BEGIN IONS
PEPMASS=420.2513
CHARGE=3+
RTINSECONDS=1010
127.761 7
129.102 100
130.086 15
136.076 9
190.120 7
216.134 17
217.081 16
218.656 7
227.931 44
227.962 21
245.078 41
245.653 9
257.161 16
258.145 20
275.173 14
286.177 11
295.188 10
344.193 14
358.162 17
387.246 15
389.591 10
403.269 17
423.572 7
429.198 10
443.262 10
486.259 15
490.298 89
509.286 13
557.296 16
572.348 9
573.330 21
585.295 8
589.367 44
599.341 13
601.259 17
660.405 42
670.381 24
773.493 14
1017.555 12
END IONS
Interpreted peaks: 129.102 = y(1)-H2O, 490.298 = y(4), 589.367 = y(5), 660.405 = y(6), 245.078 = internal DE, 670.381 = b(6), 573.330 = y(10) 2+, 258.145 = y(2)-NH3, 403.269 = y(3), 216.134 = internal SK, 358.162 = internal DEL, 257.161 = y(2)-H2O, 217.081 = internal DE-CO, 486.259 = b(4), 387.246 = y(7) 2+, 130.086 = y(1)-NH3, 773.493 = y(7), 344.193 = internal SKQ, 275.173 = y(2), 509.286 = y(9) 2+, 599.341 = b(5), 1017.555 = y(9), 286.177 = y(5)-H2O 2+, 429.198 = internal DELA, 443.262 = y(8)-NH3 2+, 295.188 = y(5) 2+, 245.653 = y(4) 2+, 572.348 = y(5)-NH3
Interpretation: LKDELAVSKQK
P(correct): 0.99
Modifications: none | Chemical formula: C55H99N15O18 | Bonds covered: 8 of 10 | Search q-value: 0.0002 | Protein match: B-cell receptor-associated protein (Bcap31, A0AAX6SFM9) | Location: 214-224 | Neutral mass: 1257.732 Da | Order not fixed by the main ion series: D3-E4, Q10-K11

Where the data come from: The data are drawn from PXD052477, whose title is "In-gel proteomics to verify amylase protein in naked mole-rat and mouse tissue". The study covers Mus musculus and Heterocephalus glaber. Conditions of this sample: extract: in-gel tryptic digest. The peptides result from digestion with trypsin. Fragmentation: HCD; instrument: Orbitrap Exploris 480.